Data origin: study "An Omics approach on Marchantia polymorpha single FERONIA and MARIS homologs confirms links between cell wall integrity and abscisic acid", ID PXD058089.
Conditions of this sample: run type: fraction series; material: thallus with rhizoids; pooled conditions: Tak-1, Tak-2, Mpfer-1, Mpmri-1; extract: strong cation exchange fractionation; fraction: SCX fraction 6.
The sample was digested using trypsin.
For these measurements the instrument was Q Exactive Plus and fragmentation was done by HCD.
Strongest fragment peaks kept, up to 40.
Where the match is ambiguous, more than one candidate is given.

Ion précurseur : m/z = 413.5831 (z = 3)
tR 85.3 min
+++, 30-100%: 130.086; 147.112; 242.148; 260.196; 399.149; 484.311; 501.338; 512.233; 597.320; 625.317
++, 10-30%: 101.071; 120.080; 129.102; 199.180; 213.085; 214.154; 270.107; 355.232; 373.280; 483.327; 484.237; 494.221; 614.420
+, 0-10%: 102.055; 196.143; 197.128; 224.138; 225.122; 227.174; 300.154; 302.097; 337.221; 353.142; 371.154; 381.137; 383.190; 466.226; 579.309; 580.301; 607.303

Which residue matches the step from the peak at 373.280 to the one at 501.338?
The residue mass of glutamine (Q) is 128.059, which matches the gap of 128.058.

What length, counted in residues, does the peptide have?
Residues: 11.

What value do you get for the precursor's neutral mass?
That works out to 1237.727 Da: (m/z − 1.00728) × 3.

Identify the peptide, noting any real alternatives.
1. IPDGEILQIIK | 99%

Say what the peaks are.
imm Q (101.07); imm E (102.06); y1-H2O (129.10); y1-NH3 (130.09); y1 (147.11); int IL-CO (199.18); int PD (213.09); int LQ-CO (214.15); int IL (227.17); int LQ (242.15); y2 (260.20); int PDG (270.11); int GEI (300.15); int DGE (302.10); int ILQ (355.23); y3 (373.28); b4 (383.19); int PDGE (399.15); y4-H2O (483.33); a5 (484.24); y4-NH3 (484.31); b5-H2O (494.22); y4 (501.34); b5 (512.23); a6 (597.32); b6-H2O (607.30); y5 (614.42); b6 (625.32)

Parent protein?
S-adenosylmethionine synthase (AXG93_2167s1240, A0A176W434), residues 328 to 338.

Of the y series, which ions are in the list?
y1, y2, y3, y4 and y5.

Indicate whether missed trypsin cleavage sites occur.
No.

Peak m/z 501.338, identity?
The ion y4 accounts for m/z 501.338: the last 4 residues (QIIK), charge 1+.